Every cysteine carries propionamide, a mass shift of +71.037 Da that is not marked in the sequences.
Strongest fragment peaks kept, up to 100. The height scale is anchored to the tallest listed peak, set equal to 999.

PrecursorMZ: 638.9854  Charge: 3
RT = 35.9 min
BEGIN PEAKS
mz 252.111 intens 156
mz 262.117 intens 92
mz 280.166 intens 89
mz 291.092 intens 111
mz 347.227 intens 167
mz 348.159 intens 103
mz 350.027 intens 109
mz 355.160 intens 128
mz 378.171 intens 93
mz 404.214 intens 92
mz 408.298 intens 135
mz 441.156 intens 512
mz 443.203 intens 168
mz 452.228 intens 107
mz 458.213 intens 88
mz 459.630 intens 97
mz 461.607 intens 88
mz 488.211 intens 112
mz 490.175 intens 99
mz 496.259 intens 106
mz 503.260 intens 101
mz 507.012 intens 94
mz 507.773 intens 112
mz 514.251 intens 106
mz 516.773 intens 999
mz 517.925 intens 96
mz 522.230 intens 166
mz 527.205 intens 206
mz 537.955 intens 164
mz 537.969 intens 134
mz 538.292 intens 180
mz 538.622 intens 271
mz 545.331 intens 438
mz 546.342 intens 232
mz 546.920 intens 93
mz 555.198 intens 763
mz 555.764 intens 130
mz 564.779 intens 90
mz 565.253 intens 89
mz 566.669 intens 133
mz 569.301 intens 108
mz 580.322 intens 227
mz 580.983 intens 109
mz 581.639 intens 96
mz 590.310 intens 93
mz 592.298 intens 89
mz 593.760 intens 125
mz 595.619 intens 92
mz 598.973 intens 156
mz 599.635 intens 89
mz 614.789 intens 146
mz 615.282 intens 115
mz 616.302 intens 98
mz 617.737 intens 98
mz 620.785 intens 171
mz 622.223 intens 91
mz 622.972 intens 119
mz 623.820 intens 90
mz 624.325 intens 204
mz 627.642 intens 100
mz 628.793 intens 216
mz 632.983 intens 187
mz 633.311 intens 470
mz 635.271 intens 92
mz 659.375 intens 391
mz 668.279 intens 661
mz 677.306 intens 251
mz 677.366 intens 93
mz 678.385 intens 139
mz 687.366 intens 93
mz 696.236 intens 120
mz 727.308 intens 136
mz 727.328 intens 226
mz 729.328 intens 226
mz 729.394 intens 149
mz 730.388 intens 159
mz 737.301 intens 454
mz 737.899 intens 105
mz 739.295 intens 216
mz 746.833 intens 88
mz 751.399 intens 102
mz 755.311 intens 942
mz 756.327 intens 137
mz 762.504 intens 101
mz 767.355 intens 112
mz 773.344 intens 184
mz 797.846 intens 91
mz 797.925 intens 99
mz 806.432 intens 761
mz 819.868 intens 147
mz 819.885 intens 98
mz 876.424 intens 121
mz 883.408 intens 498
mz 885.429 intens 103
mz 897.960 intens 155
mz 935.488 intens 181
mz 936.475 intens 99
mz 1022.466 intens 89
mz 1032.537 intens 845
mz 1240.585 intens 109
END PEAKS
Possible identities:
1. CEHNLSKPEFNPTSIK [0.99]
Molecular formula: C83H131N23O27S; Intensity explained: 57%; Cleavages seen: 11 of 15; Source protein: Dynactin subunit 4 (DCTN4, Q9UJW0); Order not shown by the fragments: C1-E2, P12-T13, S14-K16
Explained peaks:
- 252.111: int HN
- 262.117: int FN
- 347.227: y3
- 441.156: b3
- 452.228: int HNLS
- 488.211: int PEFN
- 507.773: y9-H2O++
- 516.773: y9++
- 527.205: a4
- 537.955: y14+++
- 538.292: y14+++ 13C
- 538.622: y14+++ 13C2
- 545.331: y5
- 555.198: b4
- 624.325: y11++
- 628.793: b10++
- 632.983: p-H2O+++
- 633.311: p-NH3+++
- 659.375: y6
- 668.279: b5
- 677.306: b11-NH3++
- 729.394: y13-NH3++
- 737.301: b6-H2O
- 737.899: y13++
- 755.311: b6
- 797.925: y14-NH3++
- 806.432: y7
- 819.868: b14-NH3++
- 883.408: b7
- 935.488: y8
- 1032.537: y9

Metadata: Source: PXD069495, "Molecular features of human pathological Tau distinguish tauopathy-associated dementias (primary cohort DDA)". The material is from Homo sapiens. Sample conditions: material: cerebral cortex; clinical group: chronic traumatic encephalopathy; extract: sarkosyl-insoluble fraction. Enzyme used for proteolysis: trypsin. The data come from timsTOF Pro.